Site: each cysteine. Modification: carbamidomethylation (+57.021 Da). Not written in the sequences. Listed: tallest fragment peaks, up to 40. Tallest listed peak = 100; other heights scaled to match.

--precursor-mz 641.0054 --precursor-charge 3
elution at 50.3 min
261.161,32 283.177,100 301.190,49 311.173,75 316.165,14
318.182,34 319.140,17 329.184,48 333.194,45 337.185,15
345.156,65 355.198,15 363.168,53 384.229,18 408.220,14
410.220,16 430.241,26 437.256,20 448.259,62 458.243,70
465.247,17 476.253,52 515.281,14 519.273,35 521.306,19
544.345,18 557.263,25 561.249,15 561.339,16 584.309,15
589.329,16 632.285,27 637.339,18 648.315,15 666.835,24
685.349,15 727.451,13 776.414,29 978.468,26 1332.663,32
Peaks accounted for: b2 (261.161) | y2-NH3 (316.165) | b3 (318.182) | int(GGTI) (329.184) | y2 (333.194) | int(PGTV) (355.198) | int(FGGT) (363.168) | a5 (448.259) | b5-H2O (458.243) | b5 (476.253) | y3 (519.273) | a6 (561.339) | b6 (589.329) | b13++ (637.339) | y4 (648.315) | y11++ (666.835) | y5 (776.414) | y7 (978.468) | y11 (1332.663)
Possible identities: {"IFGGTIPGTVSDKEWWK": "99%"}
Molecular formula: C91H133N21O25
Matched intensity: 52%
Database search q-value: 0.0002
Source protein: Ozone-responsive stress-related protein (LOC123411490, A0A8I7BI22)
Location: 29-45
Observed mass: 1919.994 Da

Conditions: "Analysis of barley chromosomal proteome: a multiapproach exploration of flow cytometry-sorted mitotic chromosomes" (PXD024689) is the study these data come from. The analysed material came from Hordeum vulgare. Digestion of the proteins employed trypsin. Which instrument? maXis.